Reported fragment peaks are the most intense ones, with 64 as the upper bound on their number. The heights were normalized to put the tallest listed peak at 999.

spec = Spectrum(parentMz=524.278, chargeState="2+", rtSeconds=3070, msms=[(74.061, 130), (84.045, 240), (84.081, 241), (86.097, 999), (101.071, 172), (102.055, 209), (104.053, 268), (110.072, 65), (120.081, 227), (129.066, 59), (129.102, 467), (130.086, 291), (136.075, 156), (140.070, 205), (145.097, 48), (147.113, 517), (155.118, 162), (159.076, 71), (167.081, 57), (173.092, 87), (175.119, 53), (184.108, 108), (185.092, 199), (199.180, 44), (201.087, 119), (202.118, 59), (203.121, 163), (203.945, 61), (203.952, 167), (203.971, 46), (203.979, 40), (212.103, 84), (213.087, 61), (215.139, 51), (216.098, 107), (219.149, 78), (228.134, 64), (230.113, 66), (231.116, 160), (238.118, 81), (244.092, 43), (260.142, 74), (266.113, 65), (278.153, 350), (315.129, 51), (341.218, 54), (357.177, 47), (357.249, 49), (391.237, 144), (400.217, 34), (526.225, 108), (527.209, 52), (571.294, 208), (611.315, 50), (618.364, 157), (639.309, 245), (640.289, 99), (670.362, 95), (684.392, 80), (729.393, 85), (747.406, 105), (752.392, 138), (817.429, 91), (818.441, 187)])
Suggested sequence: QTAENLLMK, confident, 99%
PTMs: none
Cleavages seen: 6 of 8
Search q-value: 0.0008
Measured neutral mass: 1046.541 Da
What each peak is:
  74.061 imm. T
  84.045 imm. E-18
  84.081 imm. K-17
  86.097 imm. L/I
  101.071 a1
  102.055 imm. E
  104.053 imm. M
  129.102 y1-18
  130.086 y1-17
  145.097 TA-28 internal
  147.113 y1
  173.092 TA internal
  201.087 AE internal
  202.118 a2
  212.103 b2-18
  213.087 b2-17
  216.098 EN-28 internal
  228.134 NL internal
  230.113 b2
  244.092 EN internal
  260.142 y2-18
  278.153 y2
  315.129 AEN internal
  341.218 NLL internal
  357.177 ENL internal
  391.237 y3
  526.225 b5-18
  527.209 b5-17
  618.364 y5
  639.309 b6-18
  640.289 b6-17
  729.393 y6-18
  747.406 y6
  752.392 b7-18
  818.441 y7

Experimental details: Digest: trypsin. Instrument of acquisition: Q Exactive.